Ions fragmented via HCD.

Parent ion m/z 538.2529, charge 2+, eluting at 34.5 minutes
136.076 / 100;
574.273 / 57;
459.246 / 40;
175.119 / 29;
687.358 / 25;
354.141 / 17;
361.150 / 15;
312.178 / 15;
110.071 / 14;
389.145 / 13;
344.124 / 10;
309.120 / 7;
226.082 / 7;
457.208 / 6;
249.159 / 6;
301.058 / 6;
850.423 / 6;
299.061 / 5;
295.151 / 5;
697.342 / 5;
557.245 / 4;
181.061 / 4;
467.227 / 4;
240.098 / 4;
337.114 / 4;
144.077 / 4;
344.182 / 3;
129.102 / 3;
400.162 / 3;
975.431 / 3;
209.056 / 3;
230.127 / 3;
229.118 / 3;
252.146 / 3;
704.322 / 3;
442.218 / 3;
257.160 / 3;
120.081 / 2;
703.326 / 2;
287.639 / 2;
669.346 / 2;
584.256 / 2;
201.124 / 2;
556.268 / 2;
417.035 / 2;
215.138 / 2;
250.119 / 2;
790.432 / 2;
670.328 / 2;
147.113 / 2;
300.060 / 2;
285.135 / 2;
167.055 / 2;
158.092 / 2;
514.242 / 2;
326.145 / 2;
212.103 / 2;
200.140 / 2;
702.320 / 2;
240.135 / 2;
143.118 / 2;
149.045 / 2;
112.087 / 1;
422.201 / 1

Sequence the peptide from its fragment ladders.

The precursor ion (m/z 538.2529, charge 2+) has a neutral mass of 1074.491 Da.

y ions in order from the C-terminus, measured from water plus a proton (19.018):
y1 175.119: +156.101 = R
y2 312.178: +137.059 = H
y3 459.246: +147.068 = F
y4 574.273: +115.027 = D
y5 687.358: +113.085 = L/I
y6 850.423: +163.065 = Y
Going from the last y ion to the whole peptide (MH+): 225.08 = a gap, not read here

b-ion ladder, read starting at the N-terminus, from a single proton (1.007):
b? 226.082: +225.075 = a gap, not read here
b? 389.145: +163.063 = Y

Partial sequence: (225.075 Da)YLDFHR. Mass does not tell L from I, so L stands for either.

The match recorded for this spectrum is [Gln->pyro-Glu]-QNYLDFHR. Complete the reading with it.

225.075: [Gln->pyro-Glu]-QN, 225.075 by calculation
Calculated mass 1074.488 Da; observed 1074.491 Da.

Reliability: 99%
Assignments:
110.071,Imm-H
112.087,Imm-R-NH3
120.081,Imm-F
136.076,Imm-Y
158.092,y1-NH3
175.119,y1
201.124,int(LD-CO)
209.056,b2-NH3
226.082,b2
229.118,int(LD)
285.135,int(FH)
287.639,y4^2
295.151,y2-NH3
312.178,y2
344.182,y5^2
361.150,a3
389.145,b3
400.162,int(DFH)
442.218,y3-NH3
459.246,y3
557.245,y4-NH3
574.273,y4
669.346,y5-H2O
670.328,y5-NH3
687.358,y5
850.423,y6